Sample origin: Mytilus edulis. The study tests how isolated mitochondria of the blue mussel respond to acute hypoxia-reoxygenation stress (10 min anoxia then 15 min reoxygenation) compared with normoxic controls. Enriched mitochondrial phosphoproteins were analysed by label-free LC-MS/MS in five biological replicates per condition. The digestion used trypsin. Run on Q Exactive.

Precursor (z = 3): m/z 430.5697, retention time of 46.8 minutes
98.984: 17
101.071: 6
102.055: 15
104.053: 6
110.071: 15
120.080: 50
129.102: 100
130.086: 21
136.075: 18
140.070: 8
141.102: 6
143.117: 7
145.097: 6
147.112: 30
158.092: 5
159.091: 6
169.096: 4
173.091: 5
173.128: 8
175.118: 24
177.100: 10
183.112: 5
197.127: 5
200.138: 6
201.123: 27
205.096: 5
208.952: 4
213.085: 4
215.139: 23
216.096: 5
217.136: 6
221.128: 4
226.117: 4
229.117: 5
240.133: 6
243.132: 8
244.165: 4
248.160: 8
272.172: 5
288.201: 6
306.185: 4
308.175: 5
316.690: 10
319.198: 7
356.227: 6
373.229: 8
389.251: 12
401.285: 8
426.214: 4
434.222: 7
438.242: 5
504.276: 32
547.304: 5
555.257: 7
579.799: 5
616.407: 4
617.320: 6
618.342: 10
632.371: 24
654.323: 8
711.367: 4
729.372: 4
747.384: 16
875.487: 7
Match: LETAKEALDATK
P(correct): 0.99
Chemical formula: C55H96N14O21
Mass error: -0.1 ppm
Matched intensity: 38%
Protein match: ATP synthase subunit b (MEDL_26226, A0A8S3S1F7)
Location: 187-198
Precursor neutral mass: 1288.687 Da
Order not fixed by the main ion series: L1-E2, T3-A4
Annotation: 129.102 -> y1-H2O; 147.112 -> y1; 215.139 -> a2; 130.086 -> y1-NH3; 747.384 -> y7; 102.055 -> imm E; 618.342 -> y6; 248.160 -> y2; 243.132 -> b2; 434.222 -> y4; 319.198 -> y3; 875.487 -> y8; 579.799 -> y11-H2O²⁺; 547.304 -> y5; 438.242 -> y8²⁺; 729.372 -> y7-H2O